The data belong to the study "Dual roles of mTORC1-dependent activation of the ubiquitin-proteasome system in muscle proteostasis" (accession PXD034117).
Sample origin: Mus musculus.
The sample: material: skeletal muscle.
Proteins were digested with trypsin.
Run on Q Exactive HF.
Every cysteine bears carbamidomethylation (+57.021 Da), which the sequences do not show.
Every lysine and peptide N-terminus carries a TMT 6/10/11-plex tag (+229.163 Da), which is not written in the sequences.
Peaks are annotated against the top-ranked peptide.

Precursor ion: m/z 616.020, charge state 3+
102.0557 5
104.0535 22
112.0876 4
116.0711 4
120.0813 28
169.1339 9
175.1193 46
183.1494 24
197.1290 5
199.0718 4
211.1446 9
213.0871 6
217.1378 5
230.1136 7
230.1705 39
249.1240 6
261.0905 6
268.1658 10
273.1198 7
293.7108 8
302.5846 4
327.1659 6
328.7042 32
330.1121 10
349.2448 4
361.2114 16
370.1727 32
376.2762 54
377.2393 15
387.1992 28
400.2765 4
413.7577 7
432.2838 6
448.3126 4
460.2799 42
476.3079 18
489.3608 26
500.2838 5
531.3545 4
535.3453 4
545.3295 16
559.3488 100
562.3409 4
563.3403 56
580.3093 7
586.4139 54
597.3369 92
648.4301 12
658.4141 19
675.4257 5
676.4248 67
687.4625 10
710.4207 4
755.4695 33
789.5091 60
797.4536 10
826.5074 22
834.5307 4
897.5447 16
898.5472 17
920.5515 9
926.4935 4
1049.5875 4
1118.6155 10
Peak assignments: 175.12 -> y1 +R, 387.20 -> y3 +PD, 500.28 -> y4 +L, 597.34 -> y5 +P, 710.42 -> y6 +I, 797.45 -> y7 +S, 926.49 -> y8 +E, 377.24 -> b1 +F, 476.31 -> b2 +V, 563.34 -> b3 +S, 676.42 -> b4 +I, 789.51 -> b5 +L, 920.55 -> b6 +M, 1049.59 -> b7 +E, 273.12 -> y2-NH3, 370.17 -> y3-NH3, 580.31 -> y5-NH3, 545.33 -> b3-H2O, 658.41 -> b4-H2O, 1118.62 -> b8-H2O, 349.24 -> a1, 448.31 -> a2, 535.35 -> a3, 648.43 -> a4, 183.15 -> int. IP-CO, 211.14 -> int. IP, 213.09 -> int. PD, 261.09 -> int. ME, 102.06 -> imm. E, 104.05 -> imm. M, 112.09 -> imm. R-NH3, 120.08 -> imm. F, 230.17 -> tag ion
Sequences that fit: {"FVSILMESIPLPDR": 0.99}
Calculated monoisotopic mass: 1845.0273 Da
Backbone bonds with an ion: 12 of 13
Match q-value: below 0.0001
Protein match: Purine nucleoside phosphorylase (Pnp, P23492)
Taxon: Mus musculus
Order taken from the database: P12-D13
Looks chimeric with: MVVPVAALFTPLK (3+), giving 376.28 -> y1, 460.28 -> b2, 489.36 -> y2, 559.35 -> b3, 586.41 -> y3, 687.46 -> y4, 755.47 -> b5, 826.51 -> b6, 834.53 -> y5, 897.54 -> b7